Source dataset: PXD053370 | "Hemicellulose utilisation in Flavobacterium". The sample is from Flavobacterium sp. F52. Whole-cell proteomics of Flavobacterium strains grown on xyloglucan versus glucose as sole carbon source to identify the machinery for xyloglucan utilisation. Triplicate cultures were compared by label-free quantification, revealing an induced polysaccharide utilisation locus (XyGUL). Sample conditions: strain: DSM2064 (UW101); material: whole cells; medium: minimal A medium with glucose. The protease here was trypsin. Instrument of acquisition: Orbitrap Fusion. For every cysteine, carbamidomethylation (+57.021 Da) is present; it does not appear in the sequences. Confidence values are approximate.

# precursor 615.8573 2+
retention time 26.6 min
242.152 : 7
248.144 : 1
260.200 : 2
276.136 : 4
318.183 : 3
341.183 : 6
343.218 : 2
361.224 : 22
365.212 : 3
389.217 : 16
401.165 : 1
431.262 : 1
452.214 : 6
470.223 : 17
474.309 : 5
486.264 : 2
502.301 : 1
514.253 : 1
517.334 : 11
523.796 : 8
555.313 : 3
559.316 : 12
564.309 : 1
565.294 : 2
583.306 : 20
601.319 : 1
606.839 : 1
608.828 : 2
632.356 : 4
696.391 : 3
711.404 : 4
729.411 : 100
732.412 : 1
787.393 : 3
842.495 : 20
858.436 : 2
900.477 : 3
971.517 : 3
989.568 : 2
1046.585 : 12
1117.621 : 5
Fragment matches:
729.411 → y6
361.224 → a4
583.306 → PDKEI internal
842.495 → y7
470.223 → PDKE internal
389.217 → b4
1046.585 → y9
559.316 → y10^2
517.334 → y4
523.796 → y9^2
242.152 → b3
341.183 → PDK internal
474.309 → a5
1117.621 → y10
711.404 → y6-H2O
632.356 → y5
276.136 → AGF internal
365.212 → y6^2
971.517 → b9
318.183 → GFI internal
989.568 → y8
486.264 → b9^2
260.200 → y2
502.301 → b5
Hits: {"LAGFIPDKEIK": "99%"}
Modified residues: none
Monoisotopic mass: 1229.7020 Da
Precursor error: -1.6 ppm
Cleavages seen: 8 of 10
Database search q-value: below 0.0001
Residues whose order the peaks leave open: K8-E9, I10-K11